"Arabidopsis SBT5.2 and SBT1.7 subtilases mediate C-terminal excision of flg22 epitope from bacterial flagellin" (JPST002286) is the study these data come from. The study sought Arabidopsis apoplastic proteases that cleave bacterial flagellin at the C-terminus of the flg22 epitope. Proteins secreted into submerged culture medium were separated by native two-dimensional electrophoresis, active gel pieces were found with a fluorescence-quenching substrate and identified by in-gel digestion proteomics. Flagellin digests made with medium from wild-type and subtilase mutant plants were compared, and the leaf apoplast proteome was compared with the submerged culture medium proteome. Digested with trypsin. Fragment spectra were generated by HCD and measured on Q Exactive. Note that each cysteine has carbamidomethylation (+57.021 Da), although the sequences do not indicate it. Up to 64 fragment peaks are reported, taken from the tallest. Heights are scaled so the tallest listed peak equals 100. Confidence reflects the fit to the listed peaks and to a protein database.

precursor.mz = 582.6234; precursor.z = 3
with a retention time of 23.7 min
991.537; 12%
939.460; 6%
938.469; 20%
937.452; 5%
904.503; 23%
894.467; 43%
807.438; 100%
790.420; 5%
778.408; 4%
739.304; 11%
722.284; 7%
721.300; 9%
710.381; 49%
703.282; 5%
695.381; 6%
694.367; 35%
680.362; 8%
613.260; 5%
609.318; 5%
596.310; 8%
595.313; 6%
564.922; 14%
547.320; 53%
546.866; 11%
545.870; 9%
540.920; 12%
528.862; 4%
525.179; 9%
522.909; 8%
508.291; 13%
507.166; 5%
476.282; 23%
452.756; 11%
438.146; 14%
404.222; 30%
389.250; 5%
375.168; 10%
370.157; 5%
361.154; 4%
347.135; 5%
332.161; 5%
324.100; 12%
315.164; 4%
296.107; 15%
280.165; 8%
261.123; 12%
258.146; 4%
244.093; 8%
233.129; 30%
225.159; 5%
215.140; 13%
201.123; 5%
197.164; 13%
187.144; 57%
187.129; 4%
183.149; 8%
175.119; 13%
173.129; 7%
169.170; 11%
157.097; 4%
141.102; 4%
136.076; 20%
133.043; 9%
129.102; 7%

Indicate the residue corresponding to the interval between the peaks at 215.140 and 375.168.
Observed 160.028, residue mass 160.031, matched to cysteine (C) with carbamidomethylation.

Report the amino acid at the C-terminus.
Arginine, written R.

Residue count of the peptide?
Length: 15 residues.

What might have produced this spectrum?
1. TICYNSLSPYASTIR - confident, 99%

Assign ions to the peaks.
y7 = 807.438 | a2 = 187.144 | y5 = 547.320 | y6 = 710.381 | y8 = 894.467 | int. PY-CO = 233.129 | y7²⁺ = 404.222 | y4 = 476.282 | imm. Y = 136.076 | int. CY-CO = 296.107 | int. CYN = 438.146 | b2 = 215.140 | y1 = 175.119 | int. CY = 324.100 | int. PY = 261.123 | b6 = 739.304 | b3 = 375.168 | imm. C(cam) = 133.043 | int. CYNS = 525.179 | b6-H2O = 721.300 | y11-NH3²⁺ = 596.310 | int. SL-CO = 173.129 | b6-NH3 = 722.284 | int. PYA = 332.161 | y3 = 389.250 | int. SL = 201.123 | int. NSL = 315.164

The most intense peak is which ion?
m/z 807.438 is assigned as y7, that is, the last 7 residues (PYASTIR), charge 1+.

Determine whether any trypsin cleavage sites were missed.
The peptide contains none.